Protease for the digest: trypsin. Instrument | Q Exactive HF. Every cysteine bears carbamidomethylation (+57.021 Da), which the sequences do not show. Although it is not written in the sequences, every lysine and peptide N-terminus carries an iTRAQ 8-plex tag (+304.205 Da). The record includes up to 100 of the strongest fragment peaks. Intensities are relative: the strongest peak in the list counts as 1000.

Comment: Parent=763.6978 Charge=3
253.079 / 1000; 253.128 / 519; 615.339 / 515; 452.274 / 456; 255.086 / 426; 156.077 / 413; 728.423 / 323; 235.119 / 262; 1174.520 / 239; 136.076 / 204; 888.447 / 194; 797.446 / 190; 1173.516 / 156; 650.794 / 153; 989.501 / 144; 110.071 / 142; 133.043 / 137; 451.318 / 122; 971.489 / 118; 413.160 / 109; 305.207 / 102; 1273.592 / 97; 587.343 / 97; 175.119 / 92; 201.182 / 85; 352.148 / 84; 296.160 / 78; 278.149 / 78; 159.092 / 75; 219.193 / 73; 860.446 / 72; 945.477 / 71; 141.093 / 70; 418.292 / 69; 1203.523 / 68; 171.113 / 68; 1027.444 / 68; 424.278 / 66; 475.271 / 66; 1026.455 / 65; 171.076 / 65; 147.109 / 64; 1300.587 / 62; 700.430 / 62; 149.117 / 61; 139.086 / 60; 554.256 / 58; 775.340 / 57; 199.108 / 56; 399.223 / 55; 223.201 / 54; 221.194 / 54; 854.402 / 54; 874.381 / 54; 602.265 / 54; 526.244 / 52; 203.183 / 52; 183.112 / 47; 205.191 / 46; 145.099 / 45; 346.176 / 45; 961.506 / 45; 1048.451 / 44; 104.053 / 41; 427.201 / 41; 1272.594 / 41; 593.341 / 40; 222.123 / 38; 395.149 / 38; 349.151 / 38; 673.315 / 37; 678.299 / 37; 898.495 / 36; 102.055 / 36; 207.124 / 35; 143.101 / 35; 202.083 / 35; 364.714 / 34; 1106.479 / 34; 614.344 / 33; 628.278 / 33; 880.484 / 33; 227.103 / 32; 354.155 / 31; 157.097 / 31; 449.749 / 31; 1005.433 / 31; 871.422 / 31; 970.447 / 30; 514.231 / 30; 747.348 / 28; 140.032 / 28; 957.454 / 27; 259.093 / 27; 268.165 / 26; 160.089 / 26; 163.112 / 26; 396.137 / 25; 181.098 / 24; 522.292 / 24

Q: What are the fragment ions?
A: 104.053 [M immonium] | 110.071 [H immonium] | 133.043 [C(cam) immonium] | 136.076 [Y immonium] | 156.077 [y1] | 171.113 [internal TP-28] | 181.098 [internal TP-18] | 199.108 [internal TP] | 202.083 [internal SN] | 235.119 [y2-18] | 253.128 [y2] | 278.149 [internal TPP-18] | 296.160 [internal TPP] | 349.151 [internal SNF] | 395.149 [y3-18] | 413.160 [y3] | 424.278 [a1] | 427.201 [internal PPTM] | 452.274 [b1] | 514.231 [internal PPTMS] | 526.244 [y4] | 587.343 [a2] | 602.265 [y10^2+] | 615.339 [b2] | 650.794 [y11^2+] | 673.315 [y5] | 700.430 [a3] | 728.423 [b3] | 874.381 [y7] | 888.447 [b4] | 961.506 [a5] | 971.489 [b5-18] | 989.501 [b5] | 1005.433 [y8] | 1106.479 [y9] | 1203.523 [y10] | 1300.587 [y11]

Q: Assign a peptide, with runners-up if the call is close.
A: FYLCTPPTMSNFLCPH - confident

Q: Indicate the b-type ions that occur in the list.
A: b1, b2, b3, b4 and b5.

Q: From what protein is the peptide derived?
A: Chitin-binding type-2 domain-containing protein (C7M84_008580, A0A3R7PPG5), residues 180 to 195.

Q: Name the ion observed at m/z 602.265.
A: The peak at m/z 602.265 comes from y10^2+, that is, the last 10 residues (PTMSNFLCPH), charge 2+.

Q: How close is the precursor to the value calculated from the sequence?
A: m/z (calc) = 763.6984; error = -0.8 ppm.